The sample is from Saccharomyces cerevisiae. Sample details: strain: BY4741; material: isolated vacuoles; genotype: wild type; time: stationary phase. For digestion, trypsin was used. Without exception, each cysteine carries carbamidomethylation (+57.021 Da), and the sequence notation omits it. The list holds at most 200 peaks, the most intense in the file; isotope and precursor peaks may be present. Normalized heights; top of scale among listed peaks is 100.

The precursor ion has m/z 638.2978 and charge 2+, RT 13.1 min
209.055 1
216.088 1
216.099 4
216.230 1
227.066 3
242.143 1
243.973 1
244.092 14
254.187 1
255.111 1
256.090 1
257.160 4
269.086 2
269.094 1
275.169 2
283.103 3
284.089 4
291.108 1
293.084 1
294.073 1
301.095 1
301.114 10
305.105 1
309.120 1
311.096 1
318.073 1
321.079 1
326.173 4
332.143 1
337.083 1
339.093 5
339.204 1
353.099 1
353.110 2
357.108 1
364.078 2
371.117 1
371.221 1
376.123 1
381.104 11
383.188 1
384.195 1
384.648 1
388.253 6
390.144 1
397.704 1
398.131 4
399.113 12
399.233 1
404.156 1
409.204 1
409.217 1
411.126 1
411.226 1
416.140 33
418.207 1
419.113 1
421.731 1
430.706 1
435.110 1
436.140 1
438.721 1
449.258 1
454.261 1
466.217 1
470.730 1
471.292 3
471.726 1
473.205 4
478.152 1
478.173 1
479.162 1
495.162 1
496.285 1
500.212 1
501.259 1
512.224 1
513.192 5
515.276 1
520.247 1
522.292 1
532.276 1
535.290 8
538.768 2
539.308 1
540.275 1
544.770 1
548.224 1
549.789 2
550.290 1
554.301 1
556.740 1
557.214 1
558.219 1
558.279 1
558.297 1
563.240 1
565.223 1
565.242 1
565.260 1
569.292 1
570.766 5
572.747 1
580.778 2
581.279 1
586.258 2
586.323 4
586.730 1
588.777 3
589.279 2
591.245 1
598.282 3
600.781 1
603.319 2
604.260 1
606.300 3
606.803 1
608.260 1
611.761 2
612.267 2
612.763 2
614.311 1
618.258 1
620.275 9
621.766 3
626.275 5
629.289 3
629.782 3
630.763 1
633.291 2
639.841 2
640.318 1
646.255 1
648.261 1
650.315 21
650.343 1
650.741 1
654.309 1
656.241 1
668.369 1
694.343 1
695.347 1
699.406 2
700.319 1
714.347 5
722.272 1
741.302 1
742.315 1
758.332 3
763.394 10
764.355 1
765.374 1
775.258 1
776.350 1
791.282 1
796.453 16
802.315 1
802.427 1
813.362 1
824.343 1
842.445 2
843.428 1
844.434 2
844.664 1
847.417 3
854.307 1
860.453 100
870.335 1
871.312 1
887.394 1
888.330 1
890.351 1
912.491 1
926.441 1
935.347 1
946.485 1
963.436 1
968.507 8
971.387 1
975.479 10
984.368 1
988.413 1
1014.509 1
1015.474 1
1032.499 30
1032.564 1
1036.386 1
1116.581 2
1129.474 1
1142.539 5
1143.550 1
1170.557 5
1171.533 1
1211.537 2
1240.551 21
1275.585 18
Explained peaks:
- 275.17: y2 +QK
- 388.25: y3 +L
- 535.29: y4 +M(+15.99)
- 650.32: y5 +D
- 763.39: y6 +I
- 860.45: y7 +P
- 975.48: y8 +D
- 1032.50: y9 +G
- 580.78: y10²⁺ +Q
- 244.09: b2 +DQ
- 301.11: b3 +G
- 416.14: b4 +D
- 513.19: b5 +P
- 626.28: b6 +I
- 741.30: b7 +D
- 888.33: b8 +M(+15.99)
- 1129.47: b10 +LQ
- 257.16: y2-H2O
- 471.29: y4-CH4SO
- 633.29: y5-NH3
- 699.41: y6-CH4SO
- 796.45: y7-CH4SO
- 842.45: y7-H2O
- 843.43: y7-NH3
- 968.51: y9-CH4SO
- 1015.47: y9-NH3
- 1142.54: y10-H2O
- 227.07: b2-NH3
- 283.10: b3-H2O
- 284.09: b3-NH3
- 398.13: b4-H2O
- 399.11: b4-NH3
- 608.26: b6-H2O
- 824.34: b8-CH4SO
- 870.34: b8-H2O
- 871.31: b8-NH3
- 216.10: a2
- 598.28: a6
- 606.30: parent-CH4SO²⁺
- 629.29: parent-H2O²⁺
- 629.78: parent-NH3²⁺
- 1275.59: parent
- 383.19: int. GDPI
- 473.21: int. PIDM(+15.99)
- 714.35: int. PIDM(+15.99)LQ
- 581.28: y10²⁺+i
- 606.80: parent-CH4SO²⁺+i
- 1143.55: y10-H2O+i
Likeliest peptide: DQGDPIDM(+15.99)LQK (0.99)
Mods: oxidation on M8; Elemental formula: C52H86N14O21S; Theoretical neutral mass: 1274.5813 Da; Backbone bonds with an ion: 10 of 10; From protein: ATP-dependent bile acid permease (YBT1, P32386); Residues: 915-925; Neutral mass: 1274.581 Da; Residues whose order the peaks leave open: none